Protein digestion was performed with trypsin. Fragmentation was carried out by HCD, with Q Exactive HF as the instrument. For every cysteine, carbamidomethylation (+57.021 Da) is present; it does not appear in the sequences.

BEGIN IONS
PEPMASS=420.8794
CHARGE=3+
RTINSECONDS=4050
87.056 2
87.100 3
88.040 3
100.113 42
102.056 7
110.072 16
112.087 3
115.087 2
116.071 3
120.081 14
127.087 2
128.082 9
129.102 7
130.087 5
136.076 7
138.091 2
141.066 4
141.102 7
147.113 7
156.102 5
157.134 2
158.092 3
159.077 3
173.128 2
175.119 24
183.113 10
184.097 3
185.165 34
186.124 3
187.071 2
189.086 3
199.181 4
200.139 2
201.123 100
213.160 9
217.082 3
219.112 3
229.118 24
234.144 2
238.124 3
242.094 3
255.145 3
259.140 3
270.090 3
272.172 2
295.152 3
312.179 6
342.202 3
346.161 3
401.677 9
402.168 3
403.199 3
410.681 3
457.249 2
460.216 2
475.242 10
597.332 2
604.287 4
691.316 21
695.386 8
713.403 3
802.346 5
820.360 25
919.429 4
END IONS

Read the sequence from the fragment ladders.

Since the precursor at m/z 420.8794 has charge 3+, its neutral mass is 1259.616 Da.

The y series goes from the C-terminus, and its starting value is water plus a proton (19.018):
y1 175.119: +156.101 = R
y2 312.179: +137.060 = H
y3 475.242: +163.063 = Y
y4 604.287: +129.045 = E
y5 691.316: +87.029 = S
y6 820.360: +129.044 = E
y7 919.429: +99.069 = V
From the last y ion to the whole peptide (MH+): 341.19 = residues not identified by this step

b ladder, starting at 1.007 for a proton, read from the N-terminus:
b2 229.118: +228.111 = a mass that would fit D + L/I, or E + V, or M + P
b3 342.202: +113.084 = L/I

The steps fix <gap 228.111>LVESEYHR, where a mass stands for residues that they leave open. Each L may be isoleucine.

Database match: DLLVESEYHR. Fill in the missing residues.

DL accounts for the 228.111 gap (calc. 228.111).
Whole peptide: calculated 1259.615 Da, measured 1259.616.

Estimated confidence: almost certain
Assigned peaks: 88.040 (a1+), 102.056 (E immonium), 110.072 (H immonium), 112.087 (R-NH3 immonium), 136.076 (Y immonium), 158.092 (y1-NH3+), 175.119 (y1+), 185.165 (int. LV-CO), 189.086 (int. ES-CO), 201.123 (a2+), 213.160 (int. LV), 217.082 (int. ES), 229.118 (b2+), 238.124 (y3++), 295.152 (y2-NH3+), 312.179 (y2+), 342.202 (b3+), 346.161 (y5++), 401.677 (y6-H2O++), 402.168 (y6-NH3++), 410.681 (y6++), 460.216 (y7++), 475.242 (y3+), 604.287 (y4+), 691.316 (y5+), 802.346 (y6-H2O+), 820.360 (y6+), 919.429 (y7+)